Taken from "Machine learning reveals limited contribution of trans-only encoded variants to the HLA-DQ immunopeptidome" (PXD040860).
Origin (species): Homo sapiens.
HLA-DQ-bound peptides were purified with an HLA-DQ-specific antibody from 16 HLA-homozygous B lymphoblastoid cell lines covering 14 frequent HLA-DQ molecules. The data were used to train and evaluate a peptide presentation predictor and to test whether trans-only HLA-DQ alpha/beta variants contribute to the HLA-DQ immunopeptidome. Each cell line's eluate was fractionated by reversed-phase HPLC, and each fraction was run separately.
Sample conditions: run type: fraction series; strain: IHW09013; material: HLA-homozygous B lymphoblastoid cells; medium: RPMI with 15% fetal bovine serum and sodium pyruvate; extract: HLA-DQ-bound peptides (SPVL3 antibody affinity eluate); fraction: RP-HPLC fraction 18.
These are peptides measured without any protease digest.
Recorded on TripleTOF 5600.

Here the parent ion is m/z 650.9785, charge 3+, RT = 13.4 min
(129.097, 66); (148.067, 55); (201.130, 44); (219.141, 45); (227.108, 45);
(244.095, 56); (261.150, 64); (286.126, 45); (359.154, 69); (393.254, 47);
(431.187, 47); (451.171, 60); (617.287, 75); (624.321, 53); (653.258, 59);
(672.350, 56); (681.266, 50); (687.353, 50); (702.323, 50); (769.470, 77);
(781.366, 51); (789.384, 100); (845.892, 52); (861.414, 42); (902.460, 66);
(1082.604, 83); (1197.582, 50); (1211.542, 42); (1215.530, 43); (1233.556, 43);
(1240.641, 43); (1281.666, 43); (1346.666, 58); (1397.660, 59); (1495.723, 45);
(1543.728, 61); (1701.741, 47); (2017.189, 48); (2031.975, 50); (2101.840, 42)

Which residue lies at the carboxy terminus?
Glutamate, symbol E.

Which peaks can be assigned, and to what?
148.067 → y1
244.095 → b2
261.150 → y2
617.287 → b11++
702.323 → b6
781.366 → b14++
789.384 → b7
845.892 → b15++
902.460 → b16++
1215.530 → b11-H2O
1233.556 → b11
1346.666 → b12
1543.728 → b14-H2O

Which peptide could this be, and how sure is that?
DQMAQKSQSTQISQELE, probability 99%

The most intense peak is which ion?
The ion b7 gives the peak at m/z 789.384; it corresponds to the first 7 residues (DQMAQKS), charge 1+.

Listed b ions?
b2, b6, b7, b11, b12, b14, b15 and b16.